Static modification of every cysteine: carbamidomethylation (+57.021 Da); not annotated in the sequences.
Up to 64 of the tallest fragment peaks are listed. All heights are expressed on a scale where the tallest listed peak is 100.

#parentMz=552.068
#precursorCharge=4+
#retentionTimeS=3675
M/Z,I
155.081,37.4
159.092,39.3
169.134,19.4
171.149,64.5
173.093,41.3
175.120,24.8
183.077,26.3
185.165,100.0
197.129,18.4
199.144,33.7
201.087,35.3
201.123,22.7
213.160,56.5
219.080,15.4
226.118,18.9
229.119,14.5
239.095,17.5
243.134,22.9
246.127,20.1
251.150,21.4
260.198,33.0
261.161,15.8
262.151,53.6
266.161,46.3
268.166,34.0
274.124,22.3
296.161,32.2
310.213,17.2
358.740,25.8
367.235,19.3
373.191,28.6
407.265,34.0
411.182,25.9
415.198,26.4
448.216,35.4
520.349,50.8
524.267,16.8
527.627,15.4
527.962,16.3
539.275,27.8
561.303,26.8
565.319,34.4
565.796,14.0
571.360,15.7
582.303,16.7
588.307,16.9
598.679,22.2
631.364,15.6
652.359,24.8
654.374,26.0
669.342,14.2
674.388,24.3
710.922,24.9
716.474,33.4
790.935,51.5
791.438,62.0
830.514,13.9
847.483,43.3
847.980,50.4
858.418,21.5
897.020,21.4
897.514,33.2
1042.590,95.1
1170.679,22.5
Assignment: EAIVVLCIHKPDNPVLFLK
Match probability: 99%
Modified residues: only the fixed ones; Formula: C103H169N25O26S; Calculated monoisotopic mass: 2204.2391 Da; Explained intensity: 49%; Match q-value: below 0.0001
Fragment annotation: 260.198 [y2 +LK] | 407.265 [y3 +F] | 520.349 [y4 +L] | 310.213 [y5²⁺ +V] | 716.474 [y6 +P] | 358.740 [y6²⁺] | 830.514 [y7 +N] | 1042.590 [y9 +PD] | 1170.679 [y10 +K] | 654.374 [y11²⁺ +H] | 710.922 [y12²⁺ +I] | 790.935 [y13²⁺ +C] | 527.627 [y13³⁺] | 847.483 [y14²⁺ +L] | 565.319 [y14³⁺] | 897.020 [y15²⁺ +V] | 631.364 [y16³⁺ +V] | 201.087 [b2 +EA] | 183.077 [b2-H2O] | 296.161 [b3-H2O] | 173.093 [a2] | 373.191 [VLC internal] | 411.182 [CIH internal] | 524.267 [LCIH internal] | 539.275 [CIHK internal] | 527.962 [y13³⁺ iso1] | 791.438 [y13²⁺ iso1] | 847.980 [y14²⁺ iso1] | 897.514 [y15²⁺ iso1]

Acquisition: The protease here was trypsin. The spectra were recorded with HCD fragmentation.